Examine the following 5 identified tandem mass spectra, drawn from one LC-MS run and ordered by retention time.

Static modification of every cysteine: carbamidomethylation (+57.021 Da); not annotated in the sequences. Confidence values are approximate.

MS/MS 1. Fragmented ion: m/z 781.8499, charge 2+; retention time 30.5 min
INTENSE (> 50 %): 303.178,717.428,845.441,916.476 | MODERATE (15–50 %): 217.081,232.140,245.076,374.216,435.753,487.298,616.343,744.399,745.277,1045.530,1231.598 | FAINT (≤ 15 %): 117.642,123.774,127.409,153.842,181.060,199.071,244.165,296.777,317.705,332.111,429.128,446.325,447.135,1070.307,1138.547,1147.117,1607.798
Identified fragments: 232.140 is y2+ +GR, 303.178 is y3+ +A, 374.216 is y4+ +A, 487.298 is y5+ +L, 616.343 is y6+ +E, 744.399 is y7+ +Q, 845.441 is y8+ +T, 916.476 is y9+ +A, 1045.530 is y10+ +E, 1231.598 is y12+ +DA, 245.076 is b2+ +DE, 332.111 is b3+ +S, 447.135 is b4+ +D, 429.128 is b4-H2O+, 217.081 is a2+
Proposed peptide: DESDAEATQELAAGR
Confidence in the match: 0.99
Competing matches: n/a
Elemental formula: C61H99N19O29
Theoretical neutral mass: 1561.6856 Da
Residues whose order the peaks leave open: D1-E2, G14-R15

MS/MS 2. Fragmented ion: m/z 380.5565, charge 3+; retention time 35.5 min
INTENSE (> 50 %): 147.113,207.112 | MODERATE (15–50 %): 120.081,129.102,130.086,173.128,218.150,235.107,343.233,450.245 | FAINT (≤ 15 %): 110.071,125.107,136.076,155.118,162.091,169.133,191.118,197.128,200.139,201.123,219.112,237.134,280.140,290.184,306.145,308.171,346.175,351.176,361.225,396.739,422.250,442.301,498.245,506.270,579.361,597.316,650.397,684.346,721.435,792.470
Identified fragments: 147.113 is y1+ +K, 343.233 is y3+ +PV, 442.301 is y4+ +V, 579.361 is y5+ +H, 290.184 is y5++, 650.397 is y6+ +A, 721.435 is y7+ +A, 792.470 is y8+ +A, 396.739 is y8++, 201.123 is b2+ +LS, 129.102 is y1-H2O+, 130.086 is y1-NH3+, 173.128 is a2+, 169.133 is internal VP-CO, 191.118 is internal FA-CO, 197.128 is internal VP, 207.112 is internal SF-CO, 219.112 is internal FA, 235.107 is internal SF, 237.134 is internal HV, 280.140 is internal AAH, 306.145 is internal SFA, 308.171 is internal AHV, 351.176 is internal AAAH, 110.071 is imm H, 120.081 is imm F
Proposed peptide: LSFAAAHVPVK
Confidence in the match: 0.99
Competing matches: n/a
Elemental formula: C54H86N14O13
Theoretical neutral mass: 1138.6499 Da
Residues whose order the peaks leave open: L1-S2, P9-V10

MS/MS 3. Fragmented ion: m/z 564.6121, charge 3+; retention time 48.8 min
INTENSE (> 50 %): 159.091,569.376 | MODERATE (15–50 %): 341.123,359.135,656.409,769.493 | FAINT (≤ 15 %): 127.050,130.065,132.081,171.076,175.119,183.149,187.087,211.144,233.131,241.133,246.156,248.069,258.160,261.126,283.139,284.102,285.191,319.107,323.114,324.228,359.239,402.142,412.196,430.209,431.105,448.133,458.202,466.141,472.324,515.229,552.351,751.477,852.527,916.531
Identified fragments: 175.119 is y1+ +R, 246.156 is y2+ +A, 359.239 is y3+ +L, 472.324 is y4+ +L, 569.376 is y5+ +P, 285.191 is y5++, 656.409 is y6+ +S, 769.493 is y7+ +L, 916.531 is y8+ +M[Oxidation], 552.351 is y5-NH3+, 751.477 is y7-H2O+, 852.527 is y8-CH4SO+, 284.102 is b2-H2O+, 183.149 is internal PL-CO, 211.144 is internal PL, 233.131 is internal M[Oxidation]L-CO, 248.069 is internal SC, 261.126 is internal M[Oxidation]L, 324.228 is internal PLL, 159.091 is imm W
Proposed peptide: DWVSCGAM[Oxidation]LSPLLAR
Confidence in the match: 0.99
Competing matches: n/a
Elemental formula: C73H118N20O22S2
Theoretical neutral mass: 1690.8171 Da
Residues whose order the peaks leave open: D1-A7

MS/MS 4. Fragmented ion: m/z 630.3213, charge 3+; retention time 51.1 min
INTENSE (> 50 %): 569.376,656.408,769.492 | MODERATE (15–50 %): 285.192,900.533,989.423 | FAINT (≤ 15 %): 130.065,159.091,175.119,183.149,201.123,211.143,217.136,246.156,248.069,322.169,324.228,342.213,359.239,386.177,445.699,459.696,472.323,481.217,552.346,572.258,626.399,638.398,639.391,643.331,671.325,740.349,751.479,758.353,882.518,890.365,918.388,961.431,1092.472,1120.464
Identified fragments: 175.119 is y1+ +R, 246.156 is y2+ +A, 359.239 is y3+ +L, 472.323 is y4+ +L, 569.376 is y5+ +P, 285.192 is y5++, 656.408 is y6+ +S, 769.492 is y7+ +L, 900.533 is y8+ +M, 918.388 is b8+, 459.696 is b8++, 989.423 is b9+ +A, 1120.464 is b10+ +M, 342.213 is y3-NH3+, 552.346 is y5-NH3+, 638.398 is y6-H2O+, 751.479 is y7-H2O+, 882.518 is y8-H2O+, 961.431 is a9+, 1092.472 is a10+, 183.149 is internal PL-CO, 201.123 is internal LS, 211.143 is internal PL, 248.069 is internal SC, 324.228 is internal PLL, 159.091 is imm W
Proposed peptide: RGDWVSCGAMLSPLLAR
Confidence in the match: 0.98
Competing matches: n/a
Elemental formula: C81H133N25O23S2
Theoretical neutral mass: 1887.9448 Da
Residues whose order the peaks leave open: R1-G8

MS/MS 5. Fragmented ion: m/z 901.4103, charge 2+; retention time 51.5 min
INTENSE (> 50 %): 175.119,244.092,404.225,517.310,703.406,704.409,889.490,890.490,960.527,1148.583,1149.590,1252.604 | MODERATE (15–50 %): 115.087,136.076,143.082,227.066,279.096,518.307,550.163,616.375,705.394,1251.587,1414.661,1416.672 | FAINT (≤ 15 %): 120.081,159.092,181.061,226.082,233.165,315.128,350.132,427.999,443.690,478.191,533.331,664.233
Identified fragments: 175.119 is y1+ +R, 404.225 is y3+ +TQ, 517.310 is y4+ +L, 616.375 is y5+ +V, 703.406 is y6+ +S, 889.490 is y7+ +W, 960.527 is y8+ +A, 315.128 is b3+ +AQD, 478.191 is b4+ +Y, 244.092 is internal QD, 279.096 is internal DY, 136.076 is imm Y, 159.092 is imm W
Proposed peptide: AQDYCGM[Oxidation]AWSVLTQR
Confidence in the match: 0.90
Competing matches: n/a
Elemental formula: C76H116N22O25S2
Theoretical neutral mass: 1800.7923 Da
Residues whose order the peaks leave open: A1-D3, C5-M7, T13-Q14

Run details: Derived from Homo sapiens. Note that fragmentation was by HCD.